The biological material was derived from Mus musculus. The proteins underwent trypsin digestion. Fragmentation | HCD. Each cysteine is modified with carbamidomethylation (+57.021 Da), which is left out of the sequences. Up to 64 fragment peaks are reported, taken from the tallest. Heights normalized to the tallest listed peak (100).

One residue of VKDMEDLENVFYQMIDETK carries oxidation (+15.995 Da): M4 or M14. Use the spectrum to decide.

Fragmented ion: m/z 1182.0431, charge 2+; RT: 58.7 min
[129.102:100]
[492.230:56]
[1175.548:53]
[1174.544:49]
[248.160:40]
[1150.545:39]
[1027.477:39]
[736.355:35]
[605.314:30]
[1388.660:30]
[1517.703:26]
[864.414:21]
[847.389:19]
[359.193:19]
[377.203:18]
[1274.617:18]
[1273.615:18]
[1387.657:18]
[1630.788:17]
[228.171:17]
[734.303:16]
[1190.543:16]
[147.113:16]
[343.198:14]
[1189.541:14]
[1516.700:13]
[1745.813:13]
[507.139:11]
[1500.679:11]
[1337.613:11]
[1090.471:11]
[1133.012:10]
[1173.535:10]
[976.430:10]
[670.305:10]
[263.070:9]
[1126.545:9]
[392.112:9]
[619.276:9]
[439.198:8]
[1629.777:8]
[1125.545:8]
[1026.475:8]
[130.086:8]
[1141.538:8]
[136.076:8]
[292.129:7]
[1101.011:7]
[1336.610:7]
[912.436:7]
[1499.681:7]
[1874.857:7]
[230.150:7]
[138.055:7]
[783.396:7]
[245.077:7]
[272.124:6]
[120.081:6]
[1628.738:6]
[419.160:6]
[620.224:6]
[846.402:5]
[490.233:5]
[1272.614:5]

Ion evidence (y6 at 736.355, y8 at 1027.477 and y9 at 1174.544) fits M4, not M14. The peptide is VKDM[Oxidation]EDLENVFYQMIDETK; the site is M4.

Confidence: 99%
Ions assigned: 147.113: y1 | 248.160: y2 | 377.203: y3 | 492.230: y4 | 605.314: y5 | 736.355: y6 | 864.414: y7 | 1027.477: y8 | 1174.544: y9 | 1273.615: y10 | 1387.657: y11 | 1516.700: y12 | 1629.777: y13 | 228.171: b2 | 343.198: b3 | 490.233: b4 | 619.276: b5 | 734.303: b6 | 847.389: b7 | 976.430: b8 | 1090.471: b9 | 1189.541: b10 | 1336.610: b11 | 1499.681: b12 | 129.102: y1-H2O | 130.086: y1-NH3 | 230.150: y2-H2O | 359.193: y3-H2O | 846.402: y7-H2O | 670.305: b6-CH4SO | 912.436: b8-CH4SO | 1026.475: b9-CH4SO | 1125.545: b10-CH4SO | 1272.614: b11-CH4SO | 1173.535: p-NH3++ | 245.077: internal-ED | 263.070: internal-DM[Oxidation] | 292.129: internal-YQ | 392.112: internal-DM[Oxidation]E | 439.198: internal-FYQ | 507.139: internal-DM[Oxidation]ED | 120.081: F immonium | 136.076: Y immonium | 1126.545: b10-CH4SO isotope | 1175.548: y9 isotope | 1190.543: b10 isotope | 1274.617: y10 isotope | 1337.613: b11 isotope | 1388.660: y11 isotope | 1500.679: b12 isotope